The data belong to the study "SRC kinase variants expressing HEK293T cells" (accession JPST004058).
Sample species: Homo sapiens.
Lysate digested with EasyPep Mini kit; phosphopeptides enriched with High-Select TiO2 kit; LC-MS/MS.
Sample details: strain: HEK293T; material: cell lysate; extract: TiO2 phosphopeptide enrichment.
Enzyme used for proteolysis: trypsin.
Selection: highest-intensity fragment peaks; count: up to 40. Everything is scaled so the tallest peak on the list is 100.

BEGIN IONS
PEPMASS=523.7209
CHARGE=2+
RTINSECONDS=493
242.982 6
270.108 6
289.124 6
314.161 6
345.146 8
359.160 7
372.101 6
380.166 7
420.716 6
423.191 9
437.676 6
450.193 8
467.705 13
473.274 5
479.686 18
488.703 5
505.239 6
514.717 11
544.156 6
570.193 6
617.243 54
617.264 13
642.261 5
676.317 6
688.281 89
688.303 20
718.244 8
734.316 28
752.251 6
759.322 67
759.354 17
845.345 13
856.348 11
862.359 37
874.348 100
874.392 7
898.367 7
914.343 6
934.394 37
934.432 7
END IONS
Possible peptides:
#1 ATDAAY(+79.97)QAR [confident, 99%]
Cleavages seen: 4 of 8 | From protein: Bromodomain-containing protein 8 (BRD8, Q9H0E9) | Taxon: Homo sapiens | Observed mass: 1045.427 Da
Ion assignments: [(617.243, "y4"), (688.281, "y5"), (759.322, "y6"), (380.166, "y6 2+"), (874.348, "y7"), (437.676, "y7 2+"), (359.160, "b4"), (856.348, "y7-H2O"), (479.686, "y8-NH3 2+"), (270.108, "b3-H2O"), (514.717, "precursor-H2O 2+")]